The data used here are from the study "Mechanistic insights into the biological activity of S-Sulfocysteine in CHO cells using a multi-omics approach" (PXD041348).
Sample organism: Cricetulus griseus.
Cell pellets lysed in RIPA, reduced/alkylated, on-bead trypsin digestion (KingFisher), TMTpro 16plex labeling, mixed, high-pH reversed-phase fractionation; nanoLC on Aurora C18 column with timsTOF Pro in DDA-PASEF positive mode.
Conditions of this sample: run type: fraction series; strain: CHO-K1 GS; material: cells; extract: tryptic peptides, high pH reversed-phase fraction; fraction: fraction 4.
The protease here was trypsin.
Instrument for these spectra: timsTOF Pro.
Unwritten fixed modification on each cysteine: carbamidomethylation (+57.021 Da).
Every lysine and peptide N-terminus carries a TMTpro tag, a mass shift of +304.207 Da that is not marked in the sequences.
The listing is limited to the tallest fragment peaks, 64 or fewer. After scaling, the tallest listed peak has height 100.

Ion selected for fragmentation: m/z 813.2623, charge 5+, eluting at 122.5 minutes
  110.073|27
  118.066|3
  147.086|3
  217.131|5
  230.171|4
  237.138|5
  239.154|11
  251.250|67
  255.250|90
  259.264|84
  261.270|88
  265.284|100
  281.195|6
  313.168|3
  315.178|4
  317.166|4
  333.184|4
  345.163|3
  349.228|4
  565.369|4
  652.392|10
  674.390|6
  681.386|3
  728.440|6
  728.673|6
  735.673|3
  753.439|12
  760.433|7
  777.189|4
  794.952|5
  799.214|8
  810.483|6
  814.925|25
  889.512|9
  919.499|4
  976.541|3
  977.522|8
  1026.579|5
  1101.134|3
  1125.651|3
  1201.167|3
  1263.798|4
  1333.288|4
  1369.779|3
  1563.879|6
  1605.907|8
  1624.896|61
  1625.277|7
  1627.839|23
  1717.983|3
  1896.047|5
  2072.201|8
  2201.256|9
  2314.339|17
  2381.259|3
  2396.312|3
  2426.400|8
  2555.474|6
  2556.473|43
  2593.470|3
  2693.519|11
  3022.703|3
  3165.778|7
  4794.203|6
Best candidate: IALDKNPETRPSAAQLLEHPFVSSVTSNK
Confidence: probable
Modifications: only the fixed ones | Monoisotopic mass: 4061.2731 Da | Mass error: +0.5 ppm | Intensity explained: 18% | Precursor neutral mass: 4061.275 Da
Peak assignments:
  110.073|27 = imm(H)
  118.066|3 = ?
  147.086|3 = ?
  217.131|5 = ?
  230.171|4 = ?
  237.138|5 = ?
  239.154|11 = ?
  251.250|67 = ?
  255.250|90 = ?
  259.264|84 = ?
  261.270|88 = ?
  265.284|100 = ?
  281.195|6 = ?
  313.168|3 = ?
  315.178|4 = ?
  317.166|4 = ?
  333.184|4 = ?
  345.163|3 = ?
  349.228|4 = ?
  565.369|4 = y2
  652.392|10 = y3
  674.390|6 = ?
  681.386|3 = ?
  728.440|6 = ?
  728.673|6 = ?
  735.673|3 = ?
  753.439|12 = y4
  760.433|7 = ?
  777.189|4 = ?
  794.952|5 = ?
  799.214|8 = ?
  810.483|6 = ?
  814.925|25 = ?
  889.512|9 = ?
  919.499|4 = ?
  976.541|3 = ?
  977.522|8 = ?
  1026.579|5 = y7
  1101.134|3 = b15^2
  1125.651|3 = y8
  1201.167|3 = ?
  1263.798|4 = b6
  1333.288|4 = ?
  1369.779|3 = y10
  1563.879|6 = ?
  1605.907|8 = b24^2
  1624.896|61 = ?
  1625.277|7 = ?
  1627.839|23 = ?
  1717.983|3 = ?
  1896.047|5 = ?
  2072.201|8 = ?
  2201.256|9 = b15
  2314.339|17 = b16
  2381.259|3 = ?
  2396.312|3 = ?
  2426.400|8 = ?
  2555.474|6 = ?
  2556.473|43 = b18
  2593.470|3 = ?
  2693.519|11 = b19
  3022.703|3 = ?
  3165.778|7 = ?
  4794.203|6 = ?